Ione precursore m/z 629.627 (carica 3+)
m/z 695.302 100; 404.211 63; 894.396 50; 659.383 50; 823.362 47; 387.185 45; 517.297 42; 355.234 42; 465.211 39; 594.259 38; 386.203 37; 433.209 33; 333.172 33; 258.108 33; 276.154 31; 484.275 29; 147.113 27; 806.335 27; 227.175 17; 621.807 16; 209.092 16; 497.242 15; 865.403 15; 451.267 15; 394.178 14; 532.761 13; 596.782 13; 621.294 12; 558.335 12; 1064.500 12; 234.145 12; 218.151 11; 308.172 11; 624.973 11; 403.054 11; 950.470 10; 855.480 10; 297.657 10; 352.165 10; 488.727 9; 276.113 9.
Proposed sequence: NKDVHAAEQAQTEAC(cam)SK (confidence 99%)
Modified residues: carbamidomethylation on C15; Chemical formula: C75H123N25O30S; Theoretical neutral mass: 1885.8588 Da; Matched intensity: 53%; Backbone bonds with an ion: 11 of 16; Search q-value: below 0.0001; Taxon: Nasonia vitripennis; Residues the ladder does not order: N1-H5, A7-E8
Fragment ions: y6 = 695.302, y8 = 894.396, y7 = 823.362, y4 = 465.211, y5 = 594.259, b8^2 = 433.209, b6^2 = 333.172, EQ internal = 258.108, y1 = 147.113, y7-NH3 = 806.335, b9^2 = 497.242, b8 = 865.403, y3 = 394.178, b10^2 = 532.761, b11^2 = 596.782, b10 = 1064.500, y2 = 234.145, VHA internal = 308.172, b5^2 = 297.657, b9-NH3^2 = 488.727

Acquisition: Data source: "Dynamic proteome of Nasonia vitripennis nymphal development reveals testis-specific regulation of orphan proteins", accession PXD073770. The sample material stems from Nasonia vitripennis. Peptides were produced with trypsin as the protease. Spectra were acquired on Q Exactive HF.